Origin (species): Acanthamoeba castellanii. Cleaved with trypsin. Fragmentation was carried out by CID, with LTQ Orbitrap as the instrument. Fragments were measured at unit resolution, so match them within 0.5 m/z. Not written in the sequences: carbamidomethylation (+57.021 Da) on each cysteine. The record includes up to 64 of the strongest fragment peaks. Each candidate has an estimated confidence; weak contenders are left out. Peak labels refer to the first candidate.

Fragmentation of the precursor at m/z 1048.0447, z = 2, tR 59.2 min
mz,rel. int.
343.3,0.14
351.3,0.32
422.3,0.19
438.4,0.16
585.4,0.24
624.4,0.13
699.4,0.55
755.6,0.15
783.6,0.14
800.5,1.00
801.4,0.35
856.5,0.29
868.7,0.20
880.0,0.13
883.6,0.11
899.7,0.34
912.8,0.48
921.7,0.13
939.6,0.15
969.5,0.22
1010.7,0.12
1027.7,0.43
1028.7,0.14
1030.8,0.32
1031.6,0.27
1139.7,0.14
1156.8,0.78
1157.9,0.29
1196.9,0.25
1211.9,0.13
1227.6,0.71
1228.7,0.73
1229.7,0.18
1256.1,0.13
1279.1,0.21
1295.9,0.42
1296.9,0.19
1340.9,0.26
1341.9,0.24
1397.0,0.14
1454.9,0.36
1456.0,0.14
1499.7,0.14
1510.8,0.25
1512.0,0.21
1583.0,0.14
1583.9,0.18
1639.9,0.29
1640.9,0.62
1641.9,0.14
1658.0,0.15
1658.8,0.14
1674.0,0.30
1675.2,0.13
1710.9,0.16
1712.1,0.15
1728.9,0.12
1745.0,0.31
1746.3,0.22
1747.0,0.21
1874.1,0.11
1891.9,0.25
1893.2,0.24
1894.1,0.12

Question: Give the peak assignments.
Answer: y3 = 351.3, y4 = 422.3, b5-H2O = 438.4, y5 = 585.4, b7-NH3 = 624.4, y6 = 699.4, b8 = 755.6, y7 = 800.5, y7 iso1 = 801.4, b9 = 868.7, y8 = 899.7, y17²⁺ = 912.8, b10-H2O = 921.7, b10 = 939.6, y9-NH3 = 1010.7, y9 = 1027.7, y9 iso1 = 1028.7, y10-NH3 = 1139.7, y10 = 1156.8, y10 iso1 = 1157.9, b12 = 1196.9, y11 = 1227.6, b13 = 1295.9, b13 iso1 = 1296.9, y12 = 1340.9, y12 iso1 = 1341.9, b14 = 1397.0, y13 = 1454.9, y13 iso1 = 1456.0, b15 = 1510.8, y14 = 1583.0, y15 = 1639.9, b16 = 1674.0, b16 iso1 = 1675.2, y16 = 1710.9, y16 iso1 = 1712.1, b17 = 1745.0, b18-H2O = 1874.1

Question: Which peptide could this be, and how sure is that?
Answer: SALIAGQNLAEQVTNYAFGK
Certainty: very high

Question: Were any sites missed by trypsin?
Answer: Missed sites: 0.

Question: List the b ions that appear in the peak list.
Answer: b8, b9, b10, b12, b13, b14, b15, b16 and b17.

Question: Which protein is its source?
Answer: Uncharacterized protein (ACA1_261490, L8GFU3), residues 436 to 455.